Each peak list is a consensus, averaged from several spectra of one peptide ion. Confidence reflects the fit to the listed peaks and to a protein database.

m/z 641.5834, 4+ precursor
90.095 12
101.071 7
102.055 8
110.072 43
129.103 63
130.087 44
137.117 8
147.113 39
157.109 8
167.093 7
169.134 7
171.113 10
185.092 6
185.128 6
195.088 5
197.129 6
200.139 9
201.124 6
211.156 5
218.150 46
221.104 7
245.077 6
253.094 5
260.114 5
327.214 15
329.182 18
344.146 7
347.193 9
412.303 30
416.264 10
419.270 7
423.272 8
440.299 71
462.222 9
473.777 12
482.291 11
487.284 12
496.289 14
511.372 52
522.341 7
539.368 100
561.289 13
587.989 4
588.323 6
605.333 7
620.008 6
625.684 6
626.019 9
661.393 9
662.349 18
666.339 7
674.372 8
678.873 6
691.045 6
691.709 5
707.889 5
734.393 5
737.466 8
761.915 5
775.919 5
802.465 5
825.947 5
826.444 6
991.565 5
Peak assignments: 147.11 = y1+ +K; 218.15 = y2+ +A; 347.19 = y3+ +E; 462.22 = y4+ +D; 561.29 = y5+ +V; 674.37 = y6+ +L; 802.47 = y7+ +K; 327.21 = b3+ +RVA; 440.30 = b4+ +L; 539.37 = b5+ +V; 737.47 = b7+ +PT; 129.10 = y1-H2O+; 130.09 = y1-NH3+; 200.14 = y2-H2O+; 201.12 = y2-NH3+; 329.18 = y3-H2O+; 423.27 = b4-NH3+; 522.34 = b5-NH3+; 991.57 = b10-CH4SO+; 412.30 = a4+; 511.37 = a5+; 167.09 = internal GH-CO; 169.13 = internal VP-CO; 171.11 = internal VA; 185.13 = internal AL; 195.09 = internal GH; 197.13 = internal VP; 245.08 = internal DE; 253.09 = internal HD; 344.15 = internal VDE; 102.06 = imm E; 110.07 = imm H
Candidates, best first: {"RVALVPTM(+15.99)GNLHDGHM(+15.99)KLVDEAK": 0.90}
PTMs: oxidation on M8 and oxidation on M16
Calculated mass: 2562.3047 Da
Cleavages seen: 11 of 22
Protein's organism: Escherichia coli

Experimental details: The analysed material came from Escherichia coli. These are HCD spectra.